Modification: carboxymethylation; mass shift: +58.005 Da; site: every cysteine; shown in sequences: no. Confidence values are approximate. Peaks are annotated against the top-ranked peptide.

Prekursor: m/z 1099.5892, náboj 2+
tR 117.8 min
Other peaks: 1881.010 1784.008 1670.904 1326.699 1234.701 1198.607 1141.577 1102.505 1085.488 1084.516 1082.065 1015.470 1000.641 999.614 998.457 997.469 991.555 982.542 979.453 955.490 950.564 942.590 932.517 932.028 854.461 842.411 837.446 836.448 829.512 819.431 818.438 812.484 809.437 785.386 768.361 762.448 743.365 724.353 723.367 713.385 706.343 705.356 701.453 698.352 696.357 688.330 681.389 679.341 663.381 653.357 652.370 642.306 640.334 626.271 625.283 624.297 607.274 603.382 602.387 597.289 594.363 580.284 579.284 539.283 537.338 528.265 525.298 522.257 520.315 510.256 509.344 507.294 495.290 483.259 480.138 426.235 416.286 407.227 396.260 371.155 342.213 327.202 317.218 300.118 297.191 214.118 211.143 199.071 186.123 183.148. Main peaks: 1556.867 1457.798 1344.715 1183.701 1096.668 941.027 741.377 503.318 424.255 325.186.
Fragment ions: y3 +GIK at 317.218 | y4 +V at 416.286 | y5 +S at 503.318 | y6 +V at 602.387 | y7 +V at 701.453 | y8 +Q at 829.512 | y9 +I at 942.590 | y10 +G at 999.614 | y11 +P at 1096.668 | y12 +S at 1183.701 | y13 +C at 1344.715 | y14 +L at 1457.798 | y15 +V at 1556.867 | y16 +N at 1670.904 | y17 +L at 1784.008 | y18 2+ +P at 941.027 | y19 2+ +T at 991.555 | b5 at 528.265 | b6 +N at 642.306 | b7 +V at 741.377 | b8 +L at 854.461 | b9 +C at 1015.470 | b10 +S at 1102.505 | y8-NH3 at 812.484 | y13-H2O at 1326.699 | y18-H2O 2+ at 932.028 | y18-NH3 2+ at 932.517 | y19-H2O 2+ at 982.542 | b2-H2O at 199.071 | b3-H2O at 300.118 | b5-H2O at 510.256 | b6-H2O at 624.297 | b6-NH3 at 625.283 | b7-H2O at 723.367 | b7-NH3 at 724.353 | b8-H2O at 836.448 | b9-H2O at 997.469 | b10-NH3 at 1085.488 | a7 at 713.385 | int PL-CO at 183.148 | int NV-CO at 186.123 | int PL at 211.143 | int NV at 214.118 | int PLN at 325.186 | int LNV at 327.202 | int PLNV at 424.255 | int TPLN at 426.235 | int PGIQV at 495.290 | int PLNVL at 537.338 | int PGIQVV at 594.363 | int PLNVLC at 698.352
Peptide candidates:
1. DTTPLNVLCSPGIQVVSVGIK - 0.99
Modifications: only the fixed ones | Elemental formula: C96H164N24O32S | Precursor error: -1.2 ppm | Backbone bonds with an ion: 17 of 20 | Protein's organism: Homo sapiens | Measured neutral mass: 2197.164 Da | Residues whose order the peaks leave open: D1-T2, G19-K21

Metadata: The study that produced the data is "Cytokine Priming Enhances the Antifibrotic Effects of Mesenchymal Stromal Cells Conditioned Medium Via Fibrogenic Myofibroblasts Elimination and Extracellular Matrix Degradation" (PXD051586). Sample: Homo sapiens. The proteins had been digested by trypsin. Tandem mass spectra were obtained on Orbitrap Fusion.